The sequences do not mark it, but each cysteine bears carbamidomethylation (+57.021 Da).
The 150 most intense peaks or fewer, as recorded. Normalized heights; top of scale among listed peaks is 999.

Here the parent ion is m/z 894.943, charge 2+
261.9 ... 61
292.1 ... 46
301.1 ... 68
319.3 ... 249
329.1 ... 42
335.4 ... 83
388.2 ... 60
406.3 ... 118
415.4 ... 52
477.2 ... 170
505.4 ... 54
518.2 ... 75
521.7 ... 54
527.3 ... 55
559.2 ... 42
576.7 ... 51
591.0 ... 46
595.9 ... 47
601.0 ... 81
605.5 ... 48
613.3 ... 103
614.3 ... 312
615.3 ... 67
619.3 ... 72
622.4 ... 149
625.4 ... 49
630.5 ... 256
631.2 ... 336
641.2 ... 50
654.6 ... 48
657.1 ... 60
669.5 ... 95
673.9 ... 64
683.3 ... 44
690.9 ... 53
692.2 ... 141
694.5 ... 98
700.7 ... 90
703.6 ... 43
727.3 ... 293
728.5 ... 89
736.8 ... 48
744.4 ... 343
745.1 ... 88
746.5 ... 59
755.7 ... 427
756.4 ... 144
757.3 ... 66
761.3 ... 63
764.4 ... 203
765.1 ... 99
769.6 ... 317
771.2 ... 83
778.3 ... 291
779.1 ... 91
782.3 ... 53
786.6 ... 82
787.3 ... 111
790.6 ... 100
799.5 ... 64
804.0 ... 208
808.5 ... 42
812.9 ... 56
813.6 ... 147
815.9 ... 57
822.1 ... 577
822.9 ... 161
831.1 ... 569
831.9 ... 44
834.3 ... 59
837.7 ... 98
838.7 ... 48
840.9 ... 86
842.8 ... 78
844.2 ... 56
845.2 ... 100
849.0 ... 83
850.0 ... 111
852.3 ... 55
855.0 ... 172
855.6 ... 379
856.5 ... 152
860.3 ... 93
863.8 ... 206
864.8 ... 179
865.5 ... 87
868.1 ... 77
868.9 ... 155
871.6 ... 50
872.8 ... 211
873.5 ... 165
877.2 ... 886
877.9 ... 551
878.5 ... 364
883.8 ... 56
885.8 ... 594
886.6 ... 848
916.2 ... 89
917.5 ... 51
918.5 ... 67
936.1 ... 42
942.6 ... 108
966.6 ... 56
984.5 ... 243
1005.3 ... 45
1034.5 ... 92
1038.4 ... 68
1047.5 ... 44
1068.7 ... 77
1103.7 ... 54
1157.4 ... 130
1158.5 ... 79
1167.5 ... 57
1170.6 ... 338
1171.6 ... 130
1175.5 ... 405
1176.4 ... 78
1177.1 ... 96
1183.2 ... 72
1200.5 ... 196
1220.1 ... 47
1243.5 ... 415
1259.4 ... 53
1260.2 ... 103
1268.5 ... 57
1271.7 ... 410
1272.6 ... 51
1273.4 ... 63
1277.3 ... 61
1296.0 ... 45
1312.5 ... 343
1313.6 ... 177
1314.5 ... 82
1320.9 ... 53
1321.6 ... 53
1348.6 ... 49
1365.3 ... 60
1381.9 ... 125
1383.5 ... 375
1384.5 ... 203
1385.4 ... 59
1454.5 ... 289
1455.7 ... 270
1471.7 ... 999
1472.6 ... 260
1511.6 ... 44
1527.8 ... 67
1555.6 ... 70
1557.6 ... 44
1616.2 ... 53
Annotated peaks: b2 (261.9), y4-H2O (388.2), y4 (406.3), y5 (477.2), b4 (518.2), b5-H2O (601.0), y6 (614.3), y6 isotope (615.3), b5 (619.3), y7 (727.3), y13(2+) (764.4), b6-H2O (787.3), b14(2+) (822.1), y8 (855.6), y8 isotope (856.5), prec-H2O(2+) (885.8), b7-H2O (916.2), y9 (984.5), b9-H2O (1157.4), y10 (1170.6), y10 isotope (1171.6), b9 (1175.5), b9 isotope (1176.4), y11 (1271.7), y11 isotope (1272.6), b10 (1312.5), b10 isotope (1313.6), b11 (1383.5), b11 isotope (1384.5), b12 (1454.5), b13 (1555.6)
Peptide call: TCQQTWEKLHAATSK, probability 99%
Elemental formula: C76H121N23O25S
Monoisotopic mass: 1787.8625 Da
Observed mass: 1787.871 Da
Order not fixed by the main ion series: T1-C2

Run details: The sample is from Homo sapiens. Sample details: material: cultured cells; health: colorectal cancer; mixed cell lines: SW480 (non-metastatic) and SW620 (metastatic). Digestion: trypsin. Measurements were performed with LTQ Orbitrap Velos as the instrument. MS2 resolution: low (0.5 m/z tolerance).